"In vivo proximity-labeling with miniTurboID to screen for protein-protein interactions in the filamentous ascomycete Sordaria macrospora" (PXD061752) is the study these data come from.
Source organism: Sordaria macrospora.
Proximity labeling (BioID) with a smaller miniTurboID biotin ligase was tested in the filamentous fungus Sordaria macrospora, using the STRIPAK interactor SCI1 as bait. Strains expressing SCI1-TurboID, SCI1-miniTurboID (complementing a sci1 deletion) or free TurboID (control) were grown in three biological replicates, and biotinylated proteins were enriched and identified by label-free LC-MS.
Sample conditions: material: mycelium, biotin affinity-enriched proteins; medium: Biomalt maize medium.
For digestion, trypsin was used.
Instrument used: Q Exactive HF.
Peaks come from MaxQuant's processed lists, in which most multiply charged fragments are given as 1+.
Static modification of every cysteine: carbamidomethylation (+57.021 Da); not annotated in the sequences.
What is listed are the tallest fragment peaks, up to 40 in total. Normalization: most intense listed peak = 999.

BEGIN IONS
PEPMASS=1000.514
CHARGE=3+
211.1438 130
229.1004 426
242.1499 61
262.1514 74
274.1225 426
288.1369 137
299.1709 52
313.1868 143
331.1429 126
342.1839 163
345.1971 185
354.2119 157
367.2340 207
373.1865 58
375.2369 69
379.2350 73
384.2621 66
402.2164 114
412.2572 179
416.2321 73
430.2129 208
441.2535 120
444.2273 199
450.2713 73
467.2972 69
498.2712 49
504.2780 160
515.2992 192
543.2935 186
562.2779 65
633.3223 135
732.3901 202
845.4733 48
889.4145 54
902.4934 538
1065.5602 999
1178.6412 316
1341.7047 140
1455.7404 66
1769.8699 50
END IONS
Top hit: AAMVGLPTPAGHQAELNYIYGLVEELSR (confidence 99%)
Mods: none; Theoretical neutral mass: 2998.5222 Da; Intensity explained: 69%; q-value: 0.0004; Protein's organism: Sordaria macrospora; Peptide ends: one end was not made by the enzyme
Interpreted peaks: 262.1514 is y2, 375.2369 is y3, 504.2780 is y4, 633.3223 is y5, 732.3901 is y6, 845.4733 is y7, 902.4934 is y8, 1065.5602 is y9, 1178.6412 is y10, 1341.7047 is y11, 1455.7404 is y12, 274.1225 is b3, 373.1865 is b4, 430.2129 is b5, 543.2935 is b6, 345.1971 is a4, 402.2164 is a5, 515.2992 is a6, 211.1438 is int LP, 288.1369 is int MVG, 367.2340 is int VGLP, 562.2779 is int PAGHQA